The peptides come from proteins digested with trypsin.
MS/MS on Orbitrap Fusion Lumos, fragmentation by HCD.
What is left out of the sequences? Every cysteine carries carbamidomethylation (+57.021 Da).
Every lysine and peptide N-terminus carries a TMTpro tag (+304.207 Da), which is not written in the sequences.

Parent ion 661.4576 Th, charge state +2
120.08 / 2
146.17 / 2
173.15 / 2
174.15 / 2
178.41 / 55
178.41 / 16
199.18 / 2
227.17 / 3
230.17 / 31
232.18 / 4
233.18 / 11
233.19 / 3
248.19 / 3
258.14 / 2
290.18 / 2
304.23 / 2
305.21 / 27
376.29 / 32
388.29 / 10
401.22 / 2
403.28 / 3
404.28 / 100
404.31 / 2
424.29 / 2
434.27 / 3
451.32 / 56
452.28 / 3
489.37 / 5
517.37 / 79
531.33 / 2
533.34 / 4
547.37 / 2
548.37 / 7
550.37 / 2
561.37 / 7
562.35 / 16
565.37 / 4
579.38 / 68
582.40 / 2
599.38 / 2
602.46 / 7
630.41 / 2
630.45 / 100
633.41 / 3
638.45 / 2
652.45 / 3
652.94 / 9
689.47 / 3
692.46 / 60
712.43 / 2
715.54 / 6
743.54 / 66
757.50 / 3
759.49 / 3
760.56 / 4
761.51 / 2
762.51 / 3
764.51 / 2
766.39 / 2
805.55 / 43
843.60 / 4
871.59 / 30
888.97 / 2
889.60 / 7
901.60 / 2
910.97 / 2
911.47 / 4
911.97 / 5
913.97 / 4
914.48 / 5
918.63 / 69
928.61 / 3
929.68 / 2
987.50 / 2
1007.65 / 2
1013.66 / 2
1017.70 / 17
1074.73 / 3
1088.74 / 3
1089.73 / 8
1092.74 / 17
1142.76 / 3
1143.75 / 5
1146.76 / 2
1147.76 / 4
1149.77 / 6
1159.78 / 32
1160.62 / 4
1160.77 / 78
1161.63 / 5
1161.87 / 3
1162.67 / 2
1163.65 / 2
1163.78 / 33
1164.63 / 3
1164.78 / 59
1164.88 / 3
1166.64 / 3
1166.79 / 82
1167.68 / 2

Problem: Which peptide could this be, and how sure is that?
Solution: VLLLAGK
Posterior probability: 0.95
Could also be: n/a

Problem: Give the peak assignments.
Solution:
451.32  y1 +K
579.38  y3 +AG
692.46  y4 +L
805.55  y5 +L
403.28  y5^2+
918.63  y6 +L
404.28  b1 +V
517.37  b2 +L
630.45  b3 +L
743.54  b4 +L
871.59  b6 +AG
561.37  y3-H2O
562.35  y3-NH3
901.60  y6-NH3
376.29  a1
489.37  a2
602.46  a3
715.54  a4
843.60  a6
652.45  p-H2O^2+
652.94  p-NH3^2+
199.18  int LL-CO
227.17  int LL
305.21  whole tag

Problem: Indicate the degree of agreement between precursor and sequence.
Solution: We calculate m/z 661.4568, so the error is +1.2 ppm.